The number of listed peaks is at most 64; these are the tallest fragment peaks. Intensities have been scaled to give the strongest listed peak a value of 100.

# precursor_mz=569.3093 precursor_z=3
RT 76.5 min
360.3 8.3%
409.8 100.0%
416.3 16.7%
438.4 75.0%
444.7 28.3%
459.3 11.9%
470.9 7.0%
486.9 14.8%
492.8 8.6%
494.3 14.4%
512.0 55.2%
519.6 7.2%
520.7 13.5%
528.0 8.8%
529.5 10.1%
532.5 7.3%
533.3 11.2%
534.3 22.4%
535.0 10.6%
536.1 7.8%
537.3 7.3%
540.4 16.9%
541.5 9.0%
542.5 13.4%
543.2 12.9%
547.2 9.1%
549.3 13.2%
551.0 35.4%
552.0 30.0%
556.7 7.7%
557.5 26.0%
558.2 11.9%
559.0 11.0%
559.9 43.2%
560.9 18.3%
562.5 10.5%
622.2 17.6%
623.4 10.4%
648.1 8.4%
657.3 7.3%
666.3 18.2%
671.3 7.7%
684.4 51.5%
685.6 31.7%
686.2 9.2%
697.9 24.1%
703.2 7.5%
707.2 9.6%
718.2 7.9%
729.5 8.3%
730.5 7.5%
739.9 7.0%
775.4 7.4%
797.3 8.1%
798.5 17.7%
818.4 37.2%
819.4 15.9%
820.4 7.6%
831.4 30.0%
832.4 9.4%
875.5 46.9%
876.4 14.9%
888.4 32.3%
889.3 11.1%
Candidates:
#1 IAQEEIFGPVQSIFK (probable, 90%)
Modifications: none
Elemental formula: C80H124N18O23
Monoisotopic mass: 1704.9087 Da
Order taken from the database: I1-I6, P9-V10, S12-K15
What each peak is: 409.8 y7^2, 416.3 b7^2, 438.4 y8^2, 444.7 b8^2, 494.3 y4, 512.0 y9^2, 543.2 a5 or b10^2, 622.2 y5, 666.3 b6-18, 684.4 b6, 818.4 y7, 819.4 y7 M+1, 831.4 b7, 832.4 b7 M+1, 875.5 y8, 876.4 y8 M+1, 888.4 b8, 889.3 b8 M+1

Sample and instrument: Peptides were generated by digestion with trypsin. The fragments were produced by CID. MS2 resolution: low (0.5 m/z tolerance).